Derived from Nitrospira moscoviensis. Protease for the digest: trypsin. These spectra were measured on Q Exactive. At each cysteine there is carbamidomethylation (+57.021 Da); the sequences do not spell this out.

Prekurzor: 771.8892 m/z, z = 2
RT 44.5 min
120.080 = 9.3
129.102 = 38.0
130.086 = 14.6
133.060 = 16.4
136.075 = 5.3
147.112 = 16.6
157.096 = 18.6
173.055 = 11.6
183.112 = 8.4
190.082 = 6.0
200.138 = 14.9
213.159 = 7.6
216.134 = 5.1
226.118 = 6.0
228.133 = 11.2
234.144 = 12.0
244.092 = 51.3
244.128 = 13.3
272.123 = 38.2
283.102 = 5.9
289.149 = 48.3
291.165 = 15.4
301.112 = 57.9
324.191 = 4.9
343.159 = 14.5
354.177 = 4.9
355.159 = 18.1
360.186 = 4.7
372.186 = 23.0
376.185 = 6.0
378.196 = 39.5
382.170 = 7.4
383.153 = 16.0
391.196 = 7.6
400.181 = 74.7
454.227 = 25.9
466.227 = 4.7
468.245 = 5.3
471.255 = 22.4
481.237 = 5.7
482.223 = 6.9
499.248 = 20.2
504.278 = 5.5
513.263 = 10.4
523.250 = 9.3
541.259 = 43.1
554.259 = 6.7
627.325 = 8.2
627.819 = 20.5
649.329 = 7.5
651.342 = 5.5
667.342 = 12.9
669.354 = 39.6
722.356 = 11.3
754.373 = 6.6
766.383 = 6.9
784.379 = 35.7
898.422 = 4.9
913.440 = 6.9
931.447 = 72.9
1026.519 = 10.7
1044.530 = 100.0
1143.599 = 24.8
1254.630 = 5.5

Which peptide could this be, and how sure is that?
VGDQVLFDKYSGSK
Estimated probability: 99%
Alternatives: none in contention

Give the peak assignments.
120.080 is immonium F; 129.102 is a(2); 130.086 is y(1)-NH3; 136.075 is immonium Y; 147.112 is y(1); 157.096 is b(2); 173.055 is int. GD; 200.138 is int. QV-CO; 213.159 is int. VL; 216.134 is y(2)-H2O; 228.133 is int. QV; 234.144 is y(2); 244.092 is int. DQ; 244.128 is a(3); 272.123 is b(3); 291.165 is y(3); 301.112 is int. GDQ; 343.159 is int. DQV; 360.186 is y(4)-H2O; 372.186 is a(4); 376.185 is int. LFD; 378.196 is y(4); 382.170 is b(4)-H2O; 383.153 is b(4)-NH3; 391.196 is int. FDK; 400.181 is b(4); 466.227 is y(8)^2; 471.255 is a(5); 481.237 is b(5)-H2O; 482.223 is b(5)-NH3; 499.248 is b(5); 504.278 is int. LFDK; 523.250 is y(5)-H2O; 541.259 is y(5); 554.259 is int. FDKY; 627.325 is y(11)-H2O^2; 627.819 is y(11)-NH3^2; 651.342 is y(6)-H2O; 669.354 is y(6); 722.356 is y(13)^2; 784.379 is y(7); 913.440 is y(8)-H2O; 931.447 is y(8); 1026.519 is y(9)-H2O; 1044.530 is y(9); 1143.599 is y(10); 1254.630 is y(11)-NH3

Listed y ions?
y1, y2, y3, y4, y5, y6, y7, y8, y9, y10 and y13.